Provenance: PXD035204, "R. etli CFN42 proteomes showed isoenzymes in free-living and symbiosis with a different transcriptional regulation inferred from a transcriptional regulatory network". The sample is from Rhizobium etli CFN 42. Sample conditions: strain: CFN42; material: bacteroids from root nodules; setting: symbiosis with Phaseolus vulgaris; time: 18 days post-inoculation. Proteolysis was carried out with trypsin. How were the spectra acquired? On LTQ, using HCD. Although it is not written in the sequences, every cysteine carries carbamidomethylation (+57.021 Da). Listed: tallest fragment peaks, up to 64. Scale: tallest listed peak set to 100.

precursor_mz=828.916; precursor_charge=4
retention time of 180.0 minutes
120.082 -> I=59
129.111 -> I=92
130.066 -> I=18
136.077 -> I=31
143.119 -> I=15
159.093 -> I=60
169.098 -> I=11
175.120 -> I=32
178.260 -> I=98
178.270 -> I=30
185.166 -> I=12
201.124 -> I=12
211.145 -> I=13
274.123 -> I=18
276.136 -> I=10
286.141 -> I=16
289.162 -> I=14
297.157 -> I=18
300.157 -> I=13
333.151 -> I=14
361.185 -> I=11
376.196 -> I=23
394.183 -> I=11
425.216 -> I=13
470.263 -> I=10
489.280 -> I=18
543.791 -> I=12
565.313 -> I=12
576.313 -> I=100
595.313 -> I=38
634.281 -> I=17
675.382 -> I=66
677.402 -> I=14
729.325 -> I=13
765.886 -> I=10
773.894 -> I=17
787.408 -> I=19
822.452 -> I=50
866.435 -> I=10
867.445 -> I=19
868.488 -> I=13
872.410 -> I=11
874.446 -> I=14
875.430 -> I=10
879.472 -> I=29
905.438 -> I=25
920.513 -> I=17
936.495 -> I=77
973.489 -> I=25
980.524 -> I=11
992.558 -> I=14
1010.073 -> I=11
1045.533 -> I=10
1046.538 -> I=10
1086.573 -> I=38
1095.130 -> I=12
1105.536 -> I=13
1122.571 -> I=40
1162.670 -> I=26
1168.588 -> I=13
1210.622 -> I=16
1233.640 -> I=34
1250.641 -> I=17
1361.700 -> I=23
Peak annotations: 175.120 is y(1) +R | 289.162 is y(2) +N | 376.196 is y(3) +S | 489.280 is y(4) +L | 576.313 is y(5) +S | 675.382 is y(6) +V | 822.452 is y(7) +F | 936.495 is y(8) +N | 1122.571 is y(9) +W | 1250.641 is y(10) +Q | 773.894 is y(13)^2+ +PAQ | 787.408 is b(8) | 973.489 is b(9) +W | 1086.573 is b(10) +L | 543.791 is b(10)^2+ | 1233.640 is b(11) +F | 1361.700 is b(12) +Q | 875.430 is b(16)-NH3^2+ | 169.098 is internal PA | 201.124 is internal SL | 276.136 is internal FQ | 297.157 is internal PAQ | 425.216 is internal PAQQ | 120.082 is imm(F) | 159.093 is imm(W)
Possible sequences:
1. GTSTGNRIWLFQFNGSPAQQWNFVSLSNR, confident
Mods: none
Chemical formula: C149H218N44O43
Backbone bonds with an ion: 16 of 28
Observed mass: 3311.635 Da
Order taken from the database: G1-I8, F13-S16, P17-Q19